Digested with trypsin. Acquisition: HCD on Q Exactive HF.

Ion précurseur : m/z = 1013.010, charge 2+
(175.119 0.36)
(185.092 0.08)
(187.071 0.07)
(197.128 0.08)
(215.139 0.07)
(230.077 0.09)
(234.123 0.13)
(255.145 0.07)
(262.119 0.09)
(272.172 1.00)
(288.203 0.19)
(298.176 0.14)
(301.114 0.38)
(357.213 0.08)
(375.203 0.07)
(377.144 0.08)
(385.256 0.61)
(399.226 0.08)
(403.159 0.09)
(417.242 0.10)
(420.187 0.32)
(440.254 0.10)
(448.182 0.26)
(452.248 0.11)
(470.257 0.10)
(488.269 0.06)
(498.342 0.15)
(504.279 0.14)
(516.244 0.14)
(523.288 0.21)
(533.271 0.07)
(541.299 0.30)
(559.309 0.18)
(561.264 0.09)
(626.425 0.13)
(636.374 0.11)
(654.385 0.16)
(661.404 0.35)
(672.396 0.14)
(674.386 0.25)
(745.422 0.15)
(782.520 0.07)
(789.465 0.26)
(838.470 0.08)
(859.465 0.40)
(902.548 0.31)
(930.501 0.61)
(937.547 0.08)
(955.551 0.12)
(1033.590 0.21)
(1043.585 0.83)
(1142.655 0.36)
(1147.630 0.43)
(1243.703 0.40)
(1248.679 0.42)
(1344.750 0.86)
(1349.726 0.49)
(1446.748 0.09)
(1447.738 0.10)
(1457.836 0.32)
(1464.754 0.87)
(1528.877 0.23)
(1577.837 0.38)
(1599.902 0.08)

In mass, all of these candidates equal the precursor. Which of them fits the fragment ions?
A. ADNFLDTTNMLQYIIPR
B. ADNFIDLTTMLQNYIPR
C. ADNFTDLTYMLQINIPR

A fits best. The b and y ions that match come to 17 for A, 10 for B and 9 for C.

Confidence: 99%
Matched peaks:
mz,ion
175.119,y1
187.071,b2
230.077,int(DN)
234.123,int(NF-CO)
255.145,y2-NH3
262.119,int(NF)
272.172,y2
301.114,b3
375.203,int(NFL)
377.144,int(DNF)
385.256,y3
420.187,a4
448.182,b4
498.342,y4
533.271,a5
561.264,b5
661.404,y5
789.465,y6
902.548,y7
1033.590,y8
1147.630,y9
1248.679,y10
1349.726,y11
1446.748,y12-H2O
1447.738,y12-NH3
1464.754,y12
1577.837,y13